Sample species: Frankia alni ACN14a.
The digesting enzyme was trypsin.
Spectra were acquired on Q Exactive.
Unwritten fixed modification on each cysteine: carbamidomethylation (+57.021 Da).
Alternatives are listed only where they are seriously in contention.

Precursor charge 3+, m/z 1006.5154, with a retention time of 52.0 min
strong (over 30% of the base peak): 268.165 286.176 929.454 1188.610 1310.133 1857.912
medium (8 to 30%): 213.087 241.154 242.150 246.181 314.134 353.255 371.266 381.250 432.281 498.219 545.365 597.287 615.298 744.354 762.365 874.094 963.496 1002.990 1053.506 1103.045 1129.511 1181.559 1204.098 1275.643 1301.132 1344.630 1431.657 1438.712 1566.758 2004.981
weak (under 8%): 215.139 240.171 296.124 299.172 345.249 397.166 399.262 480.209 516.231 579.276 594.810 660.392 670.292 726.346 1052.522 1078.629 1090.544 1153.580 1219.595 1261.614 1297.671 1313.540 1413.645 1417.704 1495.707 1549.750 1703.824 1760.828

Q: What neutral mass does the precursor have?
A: 3016.524 Da. Working: subtract the proton mass 1.00728 from the m/z, then multiply by 3.

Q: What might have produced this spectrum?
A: LATLPDTTTVFPGHQYSPQSSEDLSVVK
Confidence in the match: 0.90

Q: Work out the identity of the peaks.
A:
- 213.09: int. PD
- 215.14: int. TL
- 246.18: y2
- 268.17: b3-H2O
- 286.18: b3
- 296.12: int. PDT-H2O
- 314.13: int. PDT
- 345.25: y3
- 371.27: a4
- 381.25: b4-H2O
- 399.26: b4
- 432.28: y4
- 516.23: int. PDTTT
- 545.37: y5
- 594.81: y11^2
- 615.30: int. PDTTTV
- 660.39: y6
- 670.29: int. PGHQYS
- 929.45: y17^2
- 963.50: y9
- 1002.99: y18^2
- 1052.52: y19^2
- 1103.05: y20^2
- 1153.58: y21^2
- 1188.61: y11
- 1204.10: y22^2
- 1261.61: y23^2
- 1275.64: y12
- 1301.13: y24-H2O^2
- 1310.13: y24^2
- 1438.71: y13
- 1549.75: y14-NH3
- 1566.76: y14
- 1703.82: y15
- 1760.83: y16
- 1857.91: y17
- 2004.98: y18